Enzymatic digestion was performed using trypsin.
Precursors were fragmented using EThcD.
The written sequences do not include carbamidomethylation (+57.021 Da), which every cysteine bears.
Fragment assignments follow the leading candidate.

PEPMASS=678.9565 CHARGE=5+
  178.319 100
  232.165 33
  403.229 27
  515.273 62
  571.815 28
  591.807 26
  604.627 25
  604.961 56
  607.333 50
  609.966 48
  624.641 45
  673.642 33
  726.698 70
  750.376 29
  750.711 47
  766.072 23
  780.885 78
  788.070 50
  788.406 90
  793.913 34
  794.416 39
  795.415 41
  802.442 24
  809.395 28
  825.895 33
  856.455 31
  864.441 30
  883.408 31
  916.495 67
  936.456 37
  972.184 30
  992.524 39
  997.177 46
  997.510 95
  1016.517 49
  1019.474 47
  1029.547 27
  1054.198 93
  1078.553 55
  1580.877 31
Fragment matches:
232.165  c2
403.229  c4
604.627  z18³⁺
609.966  y18³⁺
726.698  y22³⁺
750.376  y23³⁺
750.711  y23³⁺+i
766.072  c25³⁺
780.885  z15²⁺
788.070  y24³⁺
788.406  y24³⁺+i
802.442  c9
809.395  z16²⁺
856.455  c28³⁺
916.495  c20²⁺
992.524  c32³⁺
997.177  z31³⁺
997.510  z31³⁺+i
1029.547  b11
1054.198  z33³⁺
1078.553  c34³⁺
1580.877  c17
Leading candidate: LTNGTVAAGMIIAPPVGHGGAAQHGSLAHVATEER
Posterior probability: 0.90
Next best: nothing close
PTMs: none
Calculated mass: 3389.7263 Da
Precursor error: +5.9 ppm
Explained intensity: 58%
Bond coverage: 13 of 34
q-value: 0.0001
Order not shown by the fragments: L1-T2, N3-G4, T5-G9, M10-I11, P14-G17, H18-G19, A21-G25, S26-A28, H29-T32